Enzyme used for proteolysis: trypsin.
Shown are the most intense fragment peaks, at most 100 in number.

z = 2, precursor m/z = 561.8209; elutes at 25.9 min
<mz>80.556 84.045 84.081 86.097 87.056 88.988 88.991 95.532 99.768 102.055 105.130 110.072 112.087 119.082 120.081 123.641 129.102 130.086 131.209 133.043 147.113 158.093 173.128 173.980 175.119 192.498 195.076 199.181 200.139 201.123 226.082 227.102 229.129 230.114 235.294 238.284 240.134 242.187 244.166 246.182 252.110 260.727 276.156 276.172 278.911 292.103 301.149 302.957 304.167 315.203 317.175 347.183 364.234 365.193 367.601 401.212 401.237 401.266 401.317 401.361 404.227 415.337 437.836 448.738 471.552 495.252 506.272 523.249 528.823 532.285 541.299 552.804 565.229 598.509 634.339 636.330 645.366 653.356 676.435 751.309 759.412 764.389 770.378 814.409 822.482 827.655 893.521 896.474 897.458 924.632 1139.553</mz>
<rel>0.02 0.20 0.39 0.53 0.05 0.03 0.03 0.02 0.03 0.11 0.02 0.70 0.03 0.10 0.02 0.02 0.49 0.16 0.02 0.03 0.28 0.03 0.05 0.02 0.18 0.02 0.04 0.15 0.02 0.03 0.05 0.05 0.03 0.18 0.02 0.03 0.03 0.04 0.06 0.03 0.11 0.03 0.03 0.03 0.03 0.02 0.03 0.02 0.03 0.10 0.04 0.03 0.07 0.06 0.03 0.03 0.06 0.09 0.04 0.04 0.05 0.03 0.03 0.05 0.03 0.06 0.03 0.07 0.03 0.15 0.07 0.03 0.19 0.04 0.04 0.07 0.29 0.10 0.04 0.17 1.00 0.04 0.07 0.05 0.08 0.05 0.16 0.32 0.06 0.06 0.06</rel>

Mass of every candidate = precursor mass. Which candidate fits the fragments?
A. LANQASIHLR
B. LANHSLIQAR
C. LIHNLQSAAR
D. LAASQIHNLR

C

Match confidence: 99%
Matched peaks: Imm-Q-17 84.045; Imm-L/I 86.097; Imm-N 87.056; Imm-H 110.072; Imm-R-17 112.087; y1-17 158.093; y1 175.119; a2 199.181; y2-17 229.129; internal SAA 230.114; internal HN 252.110; b3 364.234; internal IHN 365.193; y4 404.227; y8^2+ 448.738; y5 532.285; y6 645.366; y7 759.412; y8 896.474